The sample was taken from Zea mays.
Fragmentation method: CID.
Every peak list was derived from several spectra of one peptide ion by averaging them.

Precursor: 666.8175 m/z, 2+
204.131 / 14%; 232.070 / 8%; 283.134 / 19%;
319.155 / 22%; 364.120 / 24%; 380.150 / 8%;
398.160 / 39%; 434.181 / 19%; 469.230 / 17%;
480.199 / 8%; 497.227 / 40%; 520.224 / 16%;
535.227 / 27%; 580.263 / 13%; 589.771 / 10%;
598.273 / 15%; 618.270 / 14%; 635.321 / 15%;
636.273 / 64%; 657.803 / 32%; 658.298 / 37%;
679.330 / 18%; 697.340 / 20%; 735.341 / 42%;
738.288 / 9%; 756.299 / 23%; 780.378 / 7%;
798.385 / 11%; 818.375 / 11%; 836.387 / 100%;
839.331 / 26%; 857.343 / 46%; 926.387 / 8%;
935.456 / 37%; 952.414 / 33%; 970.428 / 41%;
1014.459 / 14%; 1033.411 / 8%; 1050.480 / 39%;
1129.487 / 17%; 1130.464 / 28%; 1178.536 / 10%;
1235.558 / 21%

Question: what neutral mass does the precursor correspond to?
The m/z less the proton mass (1.00728), all multiplied by 2, is 1331.620 Da.

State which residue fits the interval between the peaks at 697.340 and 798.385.
Taking the difference yields 101.045, in agreement with threonine (T), residue mass 101.048.

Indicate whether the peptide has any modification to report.
Yes - deamidation on N11.

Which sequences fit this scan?
  PGQDVTVTTDN(deam)GK (high)

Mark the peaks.
204.131 y2, 319.155 y3, 434.181 y4, 535.227 y5, 636.273 y6, 735.341 y7, 836.387 y8, 935.456 y9, 1050.480 y10, 1178.536 y11, 589.771 y11^2, 1235.558 y12, 283.134 b3, 398.160 b4, 497.227 b5, 598.273 b6, 697.340 b7, 798.385 b8, 1014.459 b10, 1129.487 b11, 818.375 y8-H2O, 380.150 b4-H2O, 480.199 b5-NH3, 580.263 b6-H2O, 679.330 b7-H2O, 780.378 b8-H2O, 469.230 a5, 657.803 prec-H2O^2, 658.298 prec-NH3^2

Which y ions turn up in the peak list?
y2, y3, y4, y5, y6, y7, y8, y9, y10, y11 and y12.

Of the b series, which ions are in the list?
b3, b4, b5, b6, b7, b8, b10 and b11.

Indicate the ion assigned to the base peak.
The identity of the m/z 836.387 peak is y8: the last 8 residues (TVTTDNGK), charge 1+.

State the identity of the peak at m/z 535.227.
m/z 535.227 = y5; the last 5 residues (TDNGK), charge 1+.